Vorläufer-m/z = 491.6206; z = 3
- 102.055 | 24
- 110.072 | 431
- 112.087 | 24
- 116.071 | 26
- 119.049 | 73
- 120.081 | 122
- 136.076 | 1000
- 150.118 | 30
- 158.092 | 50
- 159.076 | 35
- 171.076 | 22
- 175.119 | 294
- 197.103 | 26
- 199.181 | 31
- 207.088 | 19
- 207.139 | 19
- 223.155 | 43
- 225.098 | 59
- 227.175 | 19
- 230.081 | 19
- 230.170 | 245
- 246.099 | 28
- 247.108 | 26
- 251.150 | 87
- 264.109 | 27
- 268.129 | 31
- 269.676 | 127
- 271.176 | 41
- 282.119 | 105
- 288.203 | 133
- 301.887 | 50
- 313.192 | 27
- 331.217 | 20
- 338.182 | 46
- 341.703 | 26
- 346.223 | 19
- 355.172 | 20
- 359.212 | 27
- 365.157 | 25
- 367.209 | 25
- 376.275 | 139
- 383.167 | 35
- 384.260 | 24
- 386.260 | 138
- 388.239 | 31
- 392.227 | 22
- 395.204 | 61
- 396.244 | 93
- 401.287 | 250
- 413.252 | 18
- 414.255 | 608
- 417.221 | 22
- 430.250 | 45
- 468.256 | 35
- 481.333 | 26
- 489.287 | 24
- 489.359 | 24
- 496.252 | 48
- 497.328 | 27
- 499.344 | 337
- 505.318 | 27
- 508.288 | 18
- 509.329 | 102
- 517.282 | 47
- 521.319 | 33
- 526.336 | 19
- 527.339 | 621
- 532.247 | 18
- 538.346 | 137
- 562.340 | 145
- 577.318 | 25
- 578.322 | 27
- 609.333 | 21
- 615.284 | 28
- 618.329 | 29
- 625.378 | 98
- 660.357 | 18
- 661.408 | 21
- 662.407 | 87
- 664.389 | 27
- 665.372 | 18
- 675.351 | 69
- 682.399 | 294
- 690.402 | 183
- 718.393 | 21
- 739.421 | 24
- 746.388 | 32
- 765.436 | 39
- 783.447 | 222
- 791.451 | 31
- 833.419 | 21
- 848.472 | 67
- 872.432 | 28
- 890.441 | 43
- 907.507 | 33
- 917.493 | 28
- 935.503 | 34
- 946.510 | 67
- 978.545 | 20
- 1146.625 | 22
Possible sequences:
- [TMT6plex]-PSLYTGSHLLR (99%)
Monoisotopic mass: 1471.8350 Da
Precursor error: +3.4 ppm
Explained intensity: 79%
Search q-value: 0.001
Taxon: Mus musculus
Measured neutral mass: 1471.840 Da
Ions assigned: 175.119 [y1], 288.203 [y2], 401.287 [y3], 538.346 [y4], 269.676 [y4²⁺], 625.378 [y5], 313.192 [y5²⁺], 682.399 [y6], 341.703 [y6²⁺], 783.447 [y7], 392.227 [y7²⁺], 946.510 [y8], 1146.625 [y10], 414.255 [b2], 527.339 [b3], 690.402 [b4], 791.451 [b5], 848.472 [b6], 935.503 [b7], 158.092 [y1-NH3], 271.176 [y2-NH3], 384.260 [y3-NH3], 521.319 [y4-NH3], 664.389 [y6-H2O], 665.372 [y6-NH3], 765.436 [y7-H2O], 396.244 [b2-H2O], 509.329 [b3-H2O], 917.493 [b7-H2O], 386.260 [a2], 499.344 [a3], 662.407 [a4], 907.507 [a7], 159.076 [TG internal], 197.103 [SH-CO internal], 199.181 [LL-CO internal], 207.088 [SH-H2O internal], 223.155 [HL-CO internal], 225.098 [SH internal], 227.175 [LL internal], 251.150 [HL internal], 264.109 [GSH-H2O internal], 282.119 [GSH internal], 338.182 [SHL internal], 383.167 [TGSH internal], 395.204 [GSHL internal], 110.072 [imm H], 112.087 [imm R-NH3], 136.076 [imm Y], 230.170 [cleaved tag]

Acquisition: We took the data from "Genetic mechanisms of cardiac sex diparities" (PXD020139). The sample comes from Mus musculus. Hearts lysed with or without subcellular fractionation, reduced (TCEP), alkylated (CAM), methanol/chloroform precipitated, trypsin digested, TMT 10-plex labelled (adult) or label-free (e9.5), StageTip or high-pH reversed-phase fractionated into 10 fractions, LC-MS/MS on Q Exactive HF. Experimental condition: material: heart; mixed conditions: sexes and strains or genotypes in one TMT set; fraction: 3. The protease used was trypsin. Instrument and fragmentation method: Q Exactive HF, HCD.